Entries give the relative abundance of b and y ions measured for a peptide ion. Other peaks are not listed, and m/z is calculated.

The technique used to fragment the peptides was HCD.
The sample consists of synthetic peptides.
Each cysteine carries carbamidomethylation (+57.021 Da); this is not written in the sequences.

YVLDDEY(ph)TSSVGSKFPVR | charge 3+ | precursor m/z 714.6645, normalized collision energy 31
    (175.119 19) <y1>
    (263.139 39) <b2>
    (371.240 33) <y3>
    (518.309 15) <y4>
    (532.298 4) <y10^2>
    (582.822 3) <y11^2>
    (704.337 15) <y12^2>
    (733.436 9) <y6>
    (768.858 18) <y13^2>
    (790.457 46) <y7>
    (826.372 39) <y14^2>
    (883.885 57) <y15^2>
    (889.525 11) <y8>
    (940.427 100) <y16^2>
    (976.557 5) <y9>
    (1063.589 18) <y10>
    (1164.637 15) <y11>

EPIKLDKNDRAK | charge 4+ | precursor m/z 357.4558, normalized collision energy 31
    (147.113 39) <y1>
    (187.629 9) <y3^2>
    (218.150 8) <y2>
    (227.103 5) <b2>
    (302.164 20) <y5^2>
    (320.514 16) <y8^3>
    (348.700 10) <b6^2>
    (363.212 50) <y9^3>
    (366.212 66) <y6^2>
    (374.251 22) <y3>
    (400.907 16) <y10^3>
    (423.725 73) <y7^2>
    (427.570 11) <b11^3>
    (433.258 13) <y11^3>
    (480.267 100) <y8^2>
    (489.278 30) <y4>
    (544.315 48) <y9^2>
    (600.857 6) <y10^2>
    (603.321 61) <y5>
    (731.416 10) <y6>
    (846.443 14) <y7>
    (959.527 6) <y8>

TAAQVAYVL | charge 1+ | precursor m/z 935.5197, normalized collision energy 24
    (173.092 2) <b2>
    (244.129 2) <b3>
    (372.188 20) <b4>
    (471.256 45) <b5>
    (542.293 53) <b6>
    (564.339 6) <y5>
    (692.398 3) <y6>
    (705.357 99) <b7>
    (804.425 100) <b8>

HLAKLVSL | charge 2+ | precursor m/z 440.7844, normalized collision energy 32
    (110.071 100) <H immonium>
    (132.102 27) <y1>
    (219.134 85) <y2>
    (251.150 82) <b2>
    (282.187 13) <b5^2>
    (322.187 17) <b3>
    (331.721 28) <b6^2>
    (375.237 11) <b7^2>
    (450.282 25) <b4>
    (559.381 5) <y5>
    (563.366 33) <b5>
    (630.419 23) <y6>
    (662.435 27) <b6>
    (743.503 11) <y7>
    (749.467 4) <b7>

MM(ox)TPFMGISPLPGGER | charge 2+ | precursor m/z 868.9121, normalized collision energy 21
    (175.119 5) <y1>
    (279.083 43) <b2>
    (380.131 61) <b3>
    (418.204 6) <y4>
    (515.257 100) <y5>
    (624.252 11) <b5>
    (628.341 3) <y6>
    (679.350 52) <y13^2>
    (725.394 57) <y7>
    (729.874 63) <y14^2>
    (755.292 23) <b6>
    (803.392 7) <y15^2>
    (812.426 100) <y8>
    (982.532 76) <y10>
    (1012.430 24) <b9>
    (1113.572 24) <y11>
    (1222.567 43) <b11>
    (1260.641 4) <y12>
    (1319.620 2) <b12>
    (1357.693 85) <y13>
    (1458.741 28) <y14>
    (1562.705 3) <b15>

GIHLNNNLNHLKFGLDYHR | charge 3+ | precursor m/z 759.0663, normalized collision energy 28
    (175.119 45) <y1>
    (308.172 100) <b3>
    (421.256 18) <b4>
    (475.241 64) <y3>
    (564.289 36) <b10^2>
    (620.831 55) <b11^2>
    (643.344 9) <y10^2>
    (684.878 9) <b12^2>
    (703.352 36) <y5>
    (760.374 36) <y6>
    (870.950 9) <y14^2>
    (907.442 55) <y7>
    (927.972 91) <y15^2>
    (984.514 91) <y16^2>
    (990.512 36) <b9>
    (1035.537 55) <y8>
    (1053.043 9) <y17^2>
    (1148.621 9) <y9>
    (1240.655 9) <b11>

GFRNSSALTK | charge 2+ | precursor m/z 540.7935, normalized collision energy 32
    (147.113 59) <y1>
    (205.097 3) <b2>
    (248.160 90) <y2>
    (360.675 6) <b7^2>
    (361.198 5) <b3>
    (361.245 11) <y3>
    (417.217 4) <b8^2>
    (432.282 3) <y4>
    (438.749 1) <y8^2>
    (467.741 16) <b9^2>
    (475.241 3) <b4>
    (512.283 2) <y9^2>
    (519.314 2) <y5>
    (562.273 3) <b5>
    (606.346 3) <y6>
    (649.305 10) <b6>
    (720.342 84) <b7>
    (833.426 100) <b8>
    (934.474 36) <b9>

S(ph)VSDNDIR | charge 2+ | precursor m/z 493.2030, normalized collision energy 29
    (175.119 14) <y1>
    (288.203 100) <y2>
    (403.230 6) <y3>
    (517.273 23) <y4>
    (632.300 12) <y5>
    (719.332 54) <y6>

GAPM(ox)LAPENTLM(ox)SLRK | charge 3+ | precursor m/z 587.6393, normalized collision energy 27
    (602.821 83) <y10^2>
    (638.340 83) <y11^2>
    (650.365 33) <y5>
    (694.882 100) <y12^2>
    (768.400 33) <y13^2>
    (816.926 67) <y14^2>

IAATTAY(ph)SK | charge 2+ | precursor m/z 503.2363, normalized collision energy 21
    (185.128 65) <b2>
    (234.145 3) <y2>
    (256.166 20) <b3>
    (357.213 12) <b4>
    (411.176 9) <y7^2>
    (446.694 3) <y8^2>
    (458.261 3) <b5>
    (477.174 8) <y3>
    (529.298 2) <b6>
    (548.212 18) <y4>
    (649.259 33) <y5>
    (750.307 39) <y6>
    (821.344 100) <y7>
    (892.381 30) <y8>

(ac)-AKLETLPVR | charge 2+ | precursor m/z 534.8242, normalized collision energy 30
    (175.119 19) <y1>
    (242.150 35) <b2>
    (274.187 2) <y2>
    (355.234 58) <b3>
    (371.240 46) <y3>
    (414.253 1) <y7^2>
    (478.300 77) <y8^2>
    (484.277 11) <b4>
    (484.324 13) <y4>
    (585.372 59) <y5>
    (698.408 3) <b6>
    (714.414 100) <y6>
    (827.499 80) <y7>
    (955.594 2) <y8>